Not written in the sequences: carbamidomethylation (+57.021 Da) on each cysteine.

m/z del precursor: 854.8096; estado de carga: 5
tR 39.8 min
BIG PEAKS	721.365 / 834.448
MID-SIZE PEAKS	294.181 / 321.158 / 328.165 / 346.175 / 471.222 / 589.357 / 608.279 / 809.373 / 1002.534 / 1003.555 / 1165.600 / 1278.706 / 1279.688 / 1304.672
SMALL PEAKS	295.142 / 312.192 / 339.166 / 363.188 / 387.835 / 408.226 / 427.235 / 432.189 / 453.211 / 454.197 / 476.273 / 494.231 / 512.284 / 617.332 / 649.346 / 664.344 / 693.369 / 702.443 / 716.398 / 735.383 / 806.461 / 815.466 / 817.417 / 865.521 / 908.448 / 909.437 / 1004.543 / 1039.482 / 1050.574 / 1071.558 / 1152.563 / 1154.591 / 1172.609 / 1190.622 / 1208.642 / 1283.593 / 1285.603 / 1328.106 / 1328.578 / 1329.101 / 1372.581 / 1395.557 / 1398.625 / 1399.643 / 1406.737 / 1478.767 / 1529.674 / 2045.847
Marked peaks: {"internal PTI-H2O": 294.181, "internal PTI": 312.192, "internal PFT-H2O": 328.165, "b4-H2O": 339.166, "internal PFT": 346.175, "internal PASTN": 471.222, "b5": 494.231, "y4": 512.284, "b6": 608.279, "y5": 649.346, "a7": 693.369, "b7": 721.365, "a8": 806.461, "y6": 809.373, "b8-NH3": 817.417, "b8": 834.448, "y7": 908.448, "y7 M+1": 909.437, "b10": 1002.534, "y8": 1039.482, "b11-H2O": 1071.558, "y9": 1152.563, "b12-H2O": 1172.609, "b12": 1190.622, "y10": 1283.593, "b13": 1304.672, "y22++": 1328.106, "y11": 1398.625, "y12": 1529.674}
Possible sequences: {"VAGEHNILPASTNPTIPFTVNTEAEHMDMLMVCHHLDK": 0.90}
Calculated monoisotopic mass: 4269.0115 Da; Precursor mass error: +0.0 ppm; Share of listed intensity explained: 64%; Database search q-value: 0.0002; Protein: Urease subunit beta (ureB, P69996); Position in protein: 289-326; Protein's organism: Helicobacter pylori; Neutral mass: 4269.012 Da; Order taken from the database: V1-H5, P9-A10, S11-T12, P14-I16, P17-H26, H35-K38

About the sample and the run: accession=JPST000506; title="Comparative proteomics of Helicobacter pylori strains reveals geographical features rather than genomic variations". Experimental condition: organism: Helicobacter pylori. Enzyme used for proteolysis: trypsin.